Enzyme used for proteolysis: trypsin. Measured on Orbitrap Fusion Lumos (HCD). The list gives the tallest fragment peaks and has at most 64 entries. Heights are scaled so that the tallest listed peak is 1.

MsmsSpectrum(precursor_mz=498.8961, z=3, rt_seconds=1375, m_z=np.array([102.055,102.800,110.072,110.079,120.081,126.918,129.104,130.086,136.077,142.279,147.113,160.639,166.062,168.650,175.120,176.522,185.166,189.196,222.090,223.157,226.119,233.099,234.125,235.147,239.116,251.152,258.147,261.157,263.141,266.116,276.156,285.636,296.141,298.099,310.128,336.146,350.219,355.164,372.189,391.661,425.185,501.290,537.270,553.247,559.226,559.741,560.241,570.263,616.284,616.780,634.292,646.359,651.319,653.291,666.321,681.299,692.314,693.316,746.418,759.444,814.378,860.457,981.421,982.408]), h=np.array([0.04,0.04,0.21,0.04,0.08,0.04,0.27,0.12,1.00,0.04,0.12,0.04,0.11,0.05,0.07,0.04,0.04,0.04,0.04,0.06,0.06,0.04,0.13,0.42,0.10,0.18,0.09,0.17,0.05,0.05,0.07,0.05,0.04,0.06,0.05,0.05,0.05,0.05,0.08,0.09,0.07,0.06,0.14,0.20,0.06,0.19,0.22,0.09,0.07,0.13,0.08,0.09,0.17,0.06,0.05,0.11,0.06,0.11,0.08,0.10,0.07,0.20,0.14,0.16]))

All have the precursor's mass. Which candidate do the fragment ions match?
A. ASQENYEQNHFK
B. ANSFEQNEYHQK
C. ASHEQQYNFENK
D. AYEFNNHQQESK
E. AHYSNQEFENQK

ASHEQQYNFENK (C). Matching the b and y ions to the spectrum gives 1 for A, 1 for B, 9 for C, 1 for D and 1 for E.

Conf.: 0.99
Marked peaks:
  102.055 imm. E
  110.072 imm. H
  120.081 imm. F
  129.104 y1-H2O
  130.086 y1-NH3
  136.077 imm. Y
  147.113 y1
  261.157 y2
  296.141 b3
  372.189 y3-H2O
  425.185 b4
  537.270 y4
  553.247 b5
  634.292 y5-NH3
  651.319 y5
  681.299 b6
  814.378 y6